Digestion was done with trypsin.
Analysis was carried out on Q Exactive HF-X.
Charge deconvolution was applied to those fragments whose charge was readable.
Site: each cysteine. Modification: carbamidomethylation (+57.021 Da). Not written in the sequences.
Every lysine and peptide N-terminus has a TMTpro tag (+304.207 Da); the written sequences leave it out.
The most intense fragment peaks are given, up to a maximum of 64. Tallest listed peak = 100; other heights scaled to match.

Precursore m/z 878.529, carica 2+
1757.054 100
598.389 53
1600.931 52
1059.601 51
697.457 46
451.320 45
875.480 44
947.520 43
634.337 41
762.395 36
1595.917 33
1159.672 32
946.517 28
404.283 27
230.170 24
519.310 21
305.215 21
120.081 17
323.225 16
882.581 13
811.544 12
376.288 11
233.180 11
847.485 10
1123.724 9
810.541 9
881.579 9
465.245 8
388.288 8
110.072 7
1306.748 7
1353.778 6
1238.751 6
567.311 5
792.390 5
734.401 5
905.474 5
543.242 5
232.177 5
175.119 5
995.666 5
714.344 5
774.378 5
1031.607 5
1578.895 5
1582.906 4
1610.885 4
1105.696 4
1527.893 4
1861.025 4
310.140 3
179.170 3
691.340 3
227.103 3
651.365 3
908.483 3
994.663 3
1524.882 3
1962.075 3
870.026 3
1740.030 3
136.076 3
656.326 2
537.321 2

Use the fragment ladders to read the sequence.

The precursor ion (m/z 878.529, charge 2+) has a neutral mass of 1755.043 Da.

Reading from the C-terminal end, the y series starts at water plus a proton (19.018):
y1 451.320: +432.302 = K(+304.21)
y2 598.389: +147.069 = F
y3 697.457: +99.068 = V
y4 810.541: +113.084 = L/I
y5 881.579: +71.038 = A
y6 994.663: +113.084 = L/I
From the end of the y ladder to the whole peptide (MH+): 761.39 = an unresolved gap

b series | from N-terminus | start H+ (1.007):
b1 404.283: +403.276 = V with the terminal +304.21
b2 519.310: +115.027 = D
b3 634.337: +115.027 = D
b4 762.395: +128.058 = Q
b5 875.480: +113.085 = L/I
b6 946.517: +71.037 = A
b7 1059.601: +113.084 = L/I
The gap from the last b ion to the whole peptide (MH+, less water) is 678.44, which corresponds to an unresolved gap

The matched peptide reads VDDQLAIVFK and has a calculated mass of 1755.043 Da. These steps cannot tell L from I.

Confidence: confident, 99%
Interpreted peaks: 120.081 = immonium F, 305.215 = whole tag, 376.288 = a1, 404.283 = b1, 451.320 = y1, 519.310 = b2, 598.389 = y2, 634.337 = b3, 697.457 = y3, 734.401 = a4, 762.395 = b4, 810.541 = y4, 847.485 = a5, 875.480 = b5, 881.579 = y5, 946.517 = b6, 994.663 = y6, 1031.607 = a7, 1059.601 = b7, 1105.696 = y7-NH3